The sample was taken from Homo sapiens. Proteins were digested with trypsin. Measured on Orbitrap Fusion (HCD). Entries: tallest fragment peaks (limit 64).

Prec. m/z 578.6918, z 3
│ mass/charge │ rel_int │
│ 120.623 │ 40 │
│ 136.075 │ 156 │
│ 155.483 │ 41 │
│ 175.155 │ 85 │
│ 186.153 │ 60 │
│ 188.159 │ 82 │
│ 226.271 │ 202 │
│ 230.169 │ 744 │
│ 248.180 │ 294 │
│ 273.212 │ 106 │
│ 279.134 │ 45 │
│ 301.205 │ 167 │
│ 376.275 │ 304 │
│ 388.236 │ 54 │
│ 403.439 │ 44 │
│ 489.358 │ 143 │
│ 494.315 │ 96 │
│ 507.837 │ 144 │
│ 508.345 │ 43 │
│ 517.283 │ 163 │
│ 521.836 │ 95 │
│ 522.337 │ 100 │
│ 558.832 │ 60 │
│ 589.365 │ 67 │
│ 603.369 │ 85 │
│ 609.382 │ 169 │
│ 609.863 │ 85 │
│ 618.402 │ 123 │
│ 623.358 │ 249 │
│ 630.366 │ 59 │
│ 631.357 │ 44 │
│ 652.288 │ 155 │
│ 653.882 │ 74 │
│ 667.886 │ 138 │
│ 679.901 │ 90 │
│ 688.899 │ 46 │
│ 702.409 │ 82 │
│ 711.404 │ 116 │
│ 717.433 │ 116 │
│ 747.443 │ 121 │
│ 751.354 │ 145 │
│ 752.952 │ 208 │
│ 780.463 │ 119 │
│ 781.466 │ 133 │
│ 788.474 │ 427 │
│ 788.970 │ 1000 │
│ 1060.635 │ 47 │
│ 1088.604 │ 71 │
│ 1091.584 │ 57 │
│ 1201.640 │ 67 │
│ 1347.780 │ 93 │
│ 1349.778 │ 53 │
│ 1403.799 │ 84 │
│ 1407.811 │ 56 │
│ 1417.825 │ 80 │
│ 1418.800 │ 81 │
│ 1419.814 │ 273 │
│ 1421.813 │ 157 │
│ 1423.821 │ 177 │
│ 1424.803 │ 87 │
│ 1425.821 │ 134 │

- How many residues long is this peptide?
  Its length is 9 residues.

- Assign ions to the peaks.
  - intact tag, 230.169
- y1, 376.275
- b7++, 623.358
- b1, 301.205
- b3, 517.283
- y2, 489.358
- y3, 618.402
- y4, 747.443
- y8++, 717.433
- a1, 273.212
- b5++, 494.315
- b8++, 679.901
- b6++, 558.832
- b4, 630.366
- b2, 388.236

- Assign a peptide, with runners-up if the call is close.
  1. (+229.16)-ASELK(+229.16)EEIK(+229.16), almost certain